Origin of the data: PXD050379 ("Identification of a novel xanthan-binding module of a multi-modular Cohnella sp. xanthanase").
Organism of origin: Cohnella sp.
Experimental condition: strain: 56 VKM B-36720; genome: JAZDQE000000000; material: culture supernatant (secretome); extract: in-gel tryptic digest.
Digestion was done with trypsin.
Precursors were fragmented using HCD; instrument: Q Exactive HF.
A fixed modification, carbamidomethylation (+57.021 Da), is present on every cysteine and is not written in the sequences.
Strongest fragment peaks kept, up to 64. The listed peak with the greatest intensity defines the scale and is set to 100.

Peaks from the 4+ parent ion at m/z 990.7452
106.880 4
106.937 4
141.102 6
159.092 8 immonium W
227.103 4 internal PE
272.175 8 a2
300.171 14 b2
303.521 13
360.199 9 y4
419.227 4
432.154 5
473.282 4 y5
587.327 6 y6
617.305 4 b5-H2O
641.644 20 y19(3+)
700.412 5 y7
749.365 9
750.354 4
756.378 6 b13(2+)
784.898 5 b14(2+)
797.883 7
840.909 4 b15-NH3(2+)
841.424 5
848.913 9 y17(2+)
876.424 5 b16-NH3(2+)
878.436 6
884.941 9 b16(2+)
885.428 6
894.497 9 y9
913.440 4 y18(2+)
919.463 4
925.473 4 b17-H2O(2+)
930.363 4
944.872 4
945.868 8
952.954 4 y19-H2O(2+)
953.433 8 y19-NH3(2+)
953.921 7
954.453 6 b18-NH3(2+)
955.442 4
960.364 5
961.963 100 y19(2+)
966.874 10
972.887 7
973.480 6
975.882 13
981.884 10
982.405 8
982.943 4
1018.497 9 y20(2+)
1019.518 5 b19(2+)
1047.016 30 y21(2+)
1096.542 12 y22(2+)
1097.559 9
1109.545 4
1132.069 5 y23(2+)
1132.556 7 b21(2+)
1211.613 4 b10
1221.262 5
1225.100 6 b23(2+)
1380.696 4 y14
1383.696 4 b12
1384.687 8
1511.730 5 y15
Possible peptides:
1) LWATYPHTQLTAQGEAVGLPEGQMGNSEVGHLNIGAGR	high, 99%
Calculated mass: 3958.9384 Da
Cleavages seen: 19 of 37
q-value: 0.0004
From protein: 2,3-bisphosphoglycerate-independent phosphoglycerate mutase (gpmI, A0ABT6TPW0)